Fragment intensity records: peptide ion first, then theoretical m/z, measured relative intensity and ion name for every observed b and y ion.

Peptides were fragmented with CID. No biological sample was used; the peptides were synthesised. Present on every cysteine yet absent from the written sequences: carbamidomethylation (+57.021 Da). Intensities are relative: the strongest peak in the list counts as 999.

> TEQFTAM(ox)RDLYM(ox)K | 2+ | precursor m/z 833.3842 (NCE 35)
294.148 147 y2
359.156 98 b3
457.212 197 y3
506.225 426 b4
548.740 65 b9²⁺
570.296 540 y4
580.776 33 y9²⁺
605.282 82 b10²⁺
607.272 49 b5
654.310 229 y10²⁺
678.309 197 b6
685.323 82 y5
686.814 688 b11²⁺
718.339 655 y11²⁺
760.331 328 b12²⁺
782.860 82 y12²⁺
825.345 164 b7
841.424 65 y6
981.446 98 b8
988.459 147 y7
1059.496 180 y8
1096.473 999 b9
1160.544 197 y9
1209.557 426 b10
1307.612 115 y10
1372.620 557 b11
1519.656 131 b12

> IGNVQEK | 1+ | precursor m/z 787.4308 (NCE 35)
276.155 106 y2
285.156 510 b3
384.224 510 b4
404.214 701 y3
503.282 574 y4
512.283 510 b5
617.325 531 y5
641.325 999 b6
674.347 468 y6

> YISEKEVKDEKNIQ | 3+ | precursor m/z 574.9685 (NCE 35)
277.155 40 b2
437.735 20 y7²⁺
487.269 170 y8²⁺
493.229 20 b4
502.298 30 y4
546.782 30 b9²⁺
615.838 60 y10²⁺
631.341 30 y5
675.351 10 b11²⁺
680.359 30 y11²⁺
723.875 999 y12²⁺
732.372 20 b12²⁺
746.368 60 y6
750.367 60 b6
780.417 90 y13²⁺
788.914 160 b13²⁺
849.435 10 b7
874.463 10 y7

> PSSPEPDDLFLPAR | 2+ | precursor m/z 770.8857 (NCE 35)
272.124 93 b3
343.209 333 y3
369.177 40 b4
416.240 27 y7²⁺
456.293 186 y4
473.753 67 y8²⁺
498.219 226 b5
522.280 160 y9²⁺
586.801 53 y10²⁺
595.272 107 b6
603.361 213 y5
635.327 453 y11²⁺
678.843 706 y12²⁺
710.299 120 b7
716.445 280 y6
722.359 53 y13²⁺
825.326 160 b8
831.472 120 y7
938.410 80 b9
946.499 133 y8
1043.552 999 y9
1085.479 67 b10
1172.595 93 y10
1198.563 146 b11
1269.647 626 y11
1295.615 13 b12
1356.679 67 y12
1366.652 53 b13
1443.711 40 y13